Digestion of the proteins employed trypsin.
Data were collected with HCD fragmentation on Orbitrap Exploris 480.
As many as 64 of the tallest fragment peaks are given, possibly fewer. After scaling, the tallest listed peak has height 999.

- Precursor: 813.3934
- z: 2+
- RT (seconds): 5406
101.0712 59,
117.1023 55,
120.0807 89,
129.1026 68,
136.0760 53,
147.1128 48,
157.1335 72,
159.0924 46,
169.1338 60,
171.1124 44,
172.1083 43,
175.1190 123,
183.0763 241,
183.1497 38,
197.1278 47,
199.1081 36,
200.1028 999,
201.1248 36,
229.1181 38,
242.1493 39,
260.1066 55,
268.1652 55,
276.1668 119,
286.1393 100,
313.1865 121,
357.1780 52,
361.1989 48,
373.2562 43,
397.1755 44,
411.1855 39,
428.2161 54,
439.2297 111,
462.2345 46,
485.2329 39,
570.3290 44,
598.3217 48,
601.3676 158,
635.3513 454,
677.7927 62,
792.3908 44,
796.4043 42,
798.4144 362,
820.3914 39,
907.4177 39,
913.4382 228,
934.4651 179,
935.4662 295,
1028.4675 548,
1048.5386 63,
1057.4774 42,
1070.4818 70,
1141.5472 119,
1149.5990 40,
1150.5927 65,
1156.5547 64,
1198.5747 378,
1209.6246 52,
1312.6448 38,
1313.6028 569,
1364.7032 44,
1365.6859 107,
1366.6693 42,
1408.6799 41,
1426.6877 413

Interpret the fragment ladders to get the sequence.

The 2+ precursor at m/z 813.3934 corresponds to a neutral mass of 1624.772 Da.

The y-ion series, read from the C-terminus, with a start of 19.018 (water plus a proton):
y1 175.1190: +156.1012 = R
y2 276.1668: +101.0478 = T
y3 439.2297: +163.0629 = Y
y5 635.3513: +196.1216 = a gap that may be P + V (this step gives no order)
y6 798.4144: +163.0631 = Y
y7 913.4382: +115.0238 = D
y8 1028.4675: +115.0293 = D
y9 1141.5472: +113.0797 = L/I
y10 1198.5747: +57.0275 = G
y11 1313.6028: +115.0281 = D
y12 1426.6877: +113.0849 = L/I
Remainder from the last y ion to MH+: 199.09 = a gap that may be A + Q (this step gives no order)

Reading the b ions from the N-terminus, with a proton (1.007) as the start:
b2 200.1028: +199.0955 = a gap that may be A + Q (this step gives no order)
b3 313.1865: +113.0837 = L/I
b4 428.2161: +115.0296 = D
b5 485.2329: +57.0168 = G
b6 598.3217: +113.0888 = L/I

What the steps support is [199.0955]LDGLDDY[196.1216]YTR; they leave the rest open. Mass does not tell L from I, so L stands for either.

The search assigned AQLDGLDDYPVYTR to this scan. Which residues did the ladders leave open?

AQ weighs 199.096, for the gap of 199.0955.
PV weighs 196.121, for the gap of 196.1216.
Its calculated mass is 1624.773 Da, and the precursor gives 1624.772.

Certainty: confident, 99%
Annotated peaks: {"y_1": 175.1190, "y_2": 276.1668, "y_3": 439.2297, "y_5": 635.3513, "y_6": 798.4144, "y_7": 913.4382, "y_8": 1028.4675, "y_9": 1141.5472, "y_10": 1198.5747, "y_11": 1313.6028, "y_12": 1426.6877, "b_2": 200.1028, "b_3": 313.1865, "b_4": 428.2161, "b_5": 485.2329, "b_6": 598.3217, "y_12-H2O": 1408.6799, "b_2-NH3": 183.0763, "b_4-NH3": 411.1855, "b_10-H2O": 1070.4818, "a_2": 172.1083, "a_6": 570.3290, "internal PV-CO": 169.1338, "internal GL": 171.1124, "internal PV": 197.1278, "internal LD-CO": 201.1248, "internal LD": 229.1181, "internal QL": 242.1493, "internal LDG": 286.1393, "internal QLD": 357.1780, "imm. Q": 101.0712, "imm. Y": 136.0760}